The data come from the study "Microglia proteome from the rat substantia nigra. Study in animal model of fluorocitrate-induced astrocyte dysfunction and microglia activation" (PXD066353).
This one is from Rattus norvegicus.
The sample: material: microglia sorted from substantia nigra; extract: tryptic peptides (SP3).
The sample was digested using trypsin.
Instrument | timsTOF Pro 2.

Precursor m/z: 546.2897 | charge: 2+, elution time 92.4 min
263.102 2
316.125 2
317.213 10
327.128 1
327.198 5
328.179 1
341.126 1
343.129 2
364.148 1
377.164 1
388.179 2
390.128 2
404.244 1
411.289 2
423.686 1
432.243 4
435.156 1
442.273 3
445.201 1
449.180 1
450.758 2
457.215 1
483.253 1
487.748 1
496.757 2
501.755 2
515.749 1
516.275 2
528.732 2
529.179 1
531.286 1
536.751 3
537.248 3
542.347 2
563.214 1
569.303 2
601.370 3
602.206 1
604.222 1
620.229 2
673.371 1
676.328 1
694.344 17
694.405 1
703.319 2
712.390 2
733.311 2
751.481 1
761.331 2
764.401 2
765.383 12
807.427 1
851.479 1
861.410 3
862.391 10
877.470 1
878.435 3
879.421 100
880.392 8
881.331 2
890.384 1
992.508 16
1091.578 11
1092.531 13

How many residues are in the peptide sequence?
Number of residues: 10.

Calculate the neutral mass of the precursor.
The value is 1090.565 Da, the product of (m/z − 1.00728) and 2.

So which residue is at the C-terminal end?
Lysine (K)

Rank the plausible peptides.
VINAFDDGLK [0.99]

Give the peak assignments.
  317.213 y3 +GLK
  432.243 y4 +D
  694.344 y6 +FD
  765.383 y7 +A
  879.421 y8 +N
  992.508 y9 +I
  496.757 y9++
  327.198 b3 +VIN
  676.328 y6-H2O
  861.410 y8-H2O
  862.391 y8-NH3
  487.748 y9-H2O++
  1091.578 p
  263.102 int FD

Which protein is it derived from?
Globin a1 (Hbb-b1, Q62669), residues 68 to 77; it is shared, with other genes numbering 3.

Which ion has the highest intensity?
m/z 879.421 is due to y8, that is, the last 8 residues (NAFDDGLK), charge 1+.

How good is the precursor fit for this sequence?
A theoretical m/z of 546.2902 puts the error at -0.9 ppm.